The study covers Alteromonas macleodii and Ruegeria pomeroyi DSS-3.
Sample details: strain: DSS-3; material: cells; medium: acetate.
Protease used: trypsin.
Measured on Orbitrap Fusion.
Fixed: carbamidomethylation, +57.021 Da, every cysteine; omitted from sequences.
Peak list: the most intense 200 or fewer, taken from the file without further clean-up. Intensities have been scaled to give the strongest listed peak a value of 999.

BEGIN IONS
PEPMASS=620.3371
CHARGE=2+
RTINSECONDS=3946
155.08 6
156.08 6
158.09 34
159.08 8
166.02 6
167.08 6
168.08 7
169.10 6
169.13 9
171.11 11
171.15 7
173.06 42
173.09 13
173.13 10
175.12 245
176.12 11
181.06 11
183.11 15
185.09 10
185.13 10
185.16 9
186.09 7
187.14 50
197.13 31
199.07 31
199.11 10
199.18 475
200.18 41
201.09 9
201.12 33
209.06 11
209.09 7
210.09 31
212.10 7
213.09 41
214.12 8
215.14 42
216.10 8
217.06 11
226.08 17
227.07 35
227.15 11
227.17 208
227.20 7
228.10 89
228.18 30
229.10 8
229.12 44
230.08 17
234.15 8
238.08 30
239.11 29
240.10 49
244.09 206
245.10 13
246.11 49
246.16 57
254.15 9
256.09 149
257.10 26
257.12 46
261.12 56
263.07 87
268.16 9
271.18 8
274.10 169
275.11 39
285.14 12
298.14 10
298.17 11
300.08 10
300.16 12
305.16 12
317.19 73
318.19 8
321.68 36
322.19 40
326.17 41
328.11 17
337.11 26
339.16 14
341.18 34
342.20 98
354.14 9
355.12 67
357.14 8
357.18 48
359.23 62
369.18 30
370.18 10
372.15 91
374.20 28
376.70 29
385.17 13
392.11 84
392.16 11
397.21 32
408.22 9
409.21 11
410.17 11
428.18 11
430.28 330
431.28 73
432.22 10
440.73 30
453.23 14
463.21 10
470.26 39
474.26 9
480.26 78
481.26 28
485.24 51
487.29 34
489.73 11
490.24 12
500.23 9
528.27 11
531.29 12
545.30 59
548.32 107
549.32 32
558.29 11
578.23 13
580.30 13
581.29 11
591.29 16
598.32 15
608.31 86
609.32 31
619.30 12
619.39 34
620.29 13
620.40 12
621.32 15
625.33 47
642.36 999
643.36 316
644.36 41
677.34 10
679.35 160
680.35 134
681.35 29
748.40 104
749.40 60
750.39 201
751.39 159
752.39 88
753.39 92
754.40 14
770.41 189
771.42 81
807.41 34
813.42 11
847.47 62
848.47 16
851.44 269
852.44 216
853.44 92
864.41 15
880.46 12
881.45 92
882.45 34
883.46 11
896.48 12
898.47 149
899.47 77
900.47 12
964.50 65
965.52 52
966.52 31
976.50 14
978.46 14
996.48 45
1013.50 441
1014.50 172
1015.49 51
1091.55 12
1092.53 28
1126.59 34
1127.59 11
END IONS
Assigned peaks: {"175.12": "y1", "246.16": "y2", "317.19": "y3", "430.28": "y4", "545.30": "y5", "642.36": "y6", "321.68": "y6 2+", "770.41": "y7", "898.47": "y8", "1013.50": "y9", "1126.59": "y10", "227.17": "b2", "342.20": "b3", "470.26": "b4", "598.32": "b5", "158.09": "y1-NH3", "300.16": "y3-NH3", "528.27": "y5-NH3", "625.33": "y6-NH3", "753.39": "y7-NH3", "376.70": "y7-H2O 2+", "880.46": "y8-H2O", "881.45": "y8-NH3", "440.73": "y8-H2O 2+", "996.48": "y9-NH3", "453.23": "b4-NH3", "581.29": "b5-NH3", "199.18": "a2", "185.09": "internal PD-CO", "185.13": "internal LA", "201.12": "internal LD-CO", "213.09": "internal PD", "216.10": "internal DQ-CO", "229.12": "internal LD", "244.09": "internal DQ", "257.12": "internal QQ", "326.17": "internal PDL", "357.18": "internal LDQ", "372.15": "internal DQQ", "397.21": "internal PDLA", "485.24": "internal LDQQ", "176.12": "y1 M+1", "200.18": "a2 M+1", "228.18": "b2 M+1", "245.10": "internal DQ M+1", "318.19": "y3 M+1", "431.28": "y4 M+1", "643.36": "y6 M+1", "644.36": "y6 M+2", "754.40": "y7-NH3 M+1", "771.42": "y7 M+1", "882.45": "y8-NH3 M+1", "883.46": "y8-NH3 M+2", "899.47": "y8 M+1", "900.47": "y8 M+2", "1014.50": "y9 M+1", "1127.59": "y10 M+1"}
Suggested sequence: LLDQQPDLAAR
Posterior probability: 0.99
PTMs: none; Precursor error: -1.8 ppm; Bonds covered: 10 of 10; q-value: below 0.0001; Taxon: Ruegeria pomeroyi; Measured neutral mass: 1238.660 Da; Residues the ladder does not order: none
Apparently also in the isolation window: DGTLTAAQGTFR (2+, m/z 619.31): b2 173.06, b3 274.10, y2 322.19, y4 480.26, y5 608.31, y6 679.35, y7 750.39, y8 851.44